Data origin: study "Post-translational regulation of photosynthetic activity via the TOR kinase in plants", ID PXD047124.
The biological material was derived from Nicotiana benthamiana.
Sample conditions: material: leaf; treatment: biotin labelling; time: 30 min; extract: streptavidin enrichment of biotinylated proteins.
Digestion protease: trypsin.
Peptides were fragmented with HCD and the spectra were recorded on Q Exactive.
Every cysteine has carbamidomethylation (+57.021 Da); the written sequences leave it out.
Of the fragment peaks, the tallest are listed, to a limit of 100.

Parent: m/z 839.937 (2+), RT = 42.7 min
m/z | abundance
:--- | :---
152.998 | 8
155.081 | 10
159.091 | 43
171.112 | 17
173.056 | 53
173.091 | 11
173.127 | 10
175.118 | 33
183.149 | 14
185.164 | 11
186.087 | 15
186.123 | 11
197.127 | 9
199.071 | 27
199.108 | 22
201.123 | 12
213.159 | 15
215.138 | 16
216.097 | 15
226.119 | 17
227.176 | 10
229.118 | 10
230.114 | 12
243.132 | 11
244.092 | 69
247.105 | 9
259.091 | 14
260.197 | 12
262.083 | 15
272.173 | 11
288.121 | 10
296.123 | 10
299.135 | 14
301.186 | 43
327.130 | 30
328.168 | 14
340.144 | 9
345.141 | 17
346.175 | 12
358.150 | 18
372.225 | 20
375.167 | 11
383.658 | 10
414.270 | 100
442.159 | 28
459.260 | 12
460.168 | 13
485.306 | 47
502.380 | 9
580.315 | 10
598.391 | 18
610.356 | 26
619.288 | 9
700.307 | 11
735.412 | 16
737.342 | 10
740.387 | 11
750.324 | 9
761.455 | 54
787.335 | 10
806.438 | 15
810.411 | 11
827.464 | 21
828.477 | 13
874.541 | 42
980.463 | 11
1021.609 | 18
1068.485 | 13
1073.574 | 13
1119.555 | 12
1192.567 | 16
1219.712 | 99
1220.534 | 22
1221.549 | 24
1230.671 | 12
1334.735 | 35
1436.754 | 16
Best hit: DGATDPTFLYLAPGLK
Match confidence: 99%
Modifications: none | Formula: C78H119N17O24 | Monoisotopic mass: 1677.8614 Da | Explained intensity: 54% | Bonds covered: 11 of 15 | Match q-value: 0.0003
Peak labels: 414.270 -> y4; 1219.712 -> y11; 244.092 -> b3; 761.455 -> y7; 173.056 -> b2; 485.306 -> y5; 874.541 -> y8; 1334.735 -> y12; 327.130 -> b4-H2O; 442.159 -> b5-H2O; 610.356 -> y11^2; 199.108 -> PT internal; 1021.609 -> y9; 598.391 -> y6; 345.141 -> b4; 226.119 -> APG internal; 171.112 -> GL internal; 735.412 -> PTFLYL internal; 216.097 -> a3; 328.168 -> PTF-H2O internal; 460.168 -> b5; 459.260 -> PTFL internal; 346.175 -> PTF internal; 230.114 -> GAT internal; 260.197 -> y2; 173.091 -> AT internal; 288.121 -> ATD internal; 787.335 -> b8-H2O; 155.081 -> PG internal